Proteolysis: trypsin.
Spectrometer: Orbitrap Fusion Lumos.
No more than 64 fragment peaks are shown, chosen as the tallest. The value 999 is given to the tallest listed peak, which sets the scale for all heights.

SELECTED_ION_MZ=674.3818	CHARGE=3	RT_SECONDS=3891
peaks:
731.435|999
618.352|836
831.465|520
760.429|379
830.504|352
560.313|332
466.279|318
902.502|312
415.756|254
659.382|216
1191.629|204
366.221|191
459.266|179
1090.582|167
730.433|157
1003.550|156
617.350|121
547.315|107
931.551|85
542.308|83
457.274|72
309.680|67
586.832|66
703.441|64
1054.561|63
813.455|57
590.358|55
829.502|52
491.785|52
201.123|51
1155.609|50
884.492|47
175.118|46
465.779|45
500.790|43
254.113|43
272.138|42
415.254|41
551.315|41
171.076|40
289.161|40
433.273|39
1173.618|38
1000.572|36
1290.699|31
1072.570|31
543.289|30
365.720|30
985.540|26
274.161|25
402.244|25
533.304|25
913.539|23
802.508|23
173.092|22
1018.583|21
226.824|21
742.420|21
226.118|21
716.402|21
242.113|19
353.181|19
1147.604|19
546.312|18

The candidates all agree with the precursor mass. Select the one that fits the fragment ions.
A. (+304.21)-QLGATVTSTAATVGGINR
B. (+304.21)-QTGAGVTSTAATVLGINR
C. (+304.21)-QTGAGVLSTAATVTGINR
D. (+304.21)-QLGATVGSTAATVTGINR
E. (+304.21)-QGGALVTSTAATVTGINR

Option E, (+304.21)-QGGALVTSTAATVTGINR. Matched b and y ion counts: 7 for A, 5 for B, 14 for C, 15 for D and 20 for E.

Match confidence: 0.99
Peaks accounted for: y1 (175.118) | y2 (289.161) | y3 (402.244) | y4 (459.266) | y5 (560.313) | y6 (659.382) | y7 (760.429) | y8 (831.465) | y9 (902.502) | y10 (1003.550) | y11 (1090.582) | y12 (1191.629) | y13 (1290.699) | b1 (433.273) | b3 (547.315) | b4 (618.352) | b5 (731.435) | b6 (830.504) | b7 (931.551) | b8 (1018.583) | y2-NH3 (272.138) | y5-H2O (542.308) | y5-NH3 (543.289) | y7-H2O (742.420) | y8-H2O (813.455) | y9-H2O (884.492) | y10-H2O (985.540) | y11-H2O (1072.570) | y12-H2O (1173.618) | b7-H2O (913.539) | b8-H2O (1000.572) | a4 (590.358) | a5 (703.441) | a6 (802.508) | int(TA) (173.092) | int(VT) (201.123)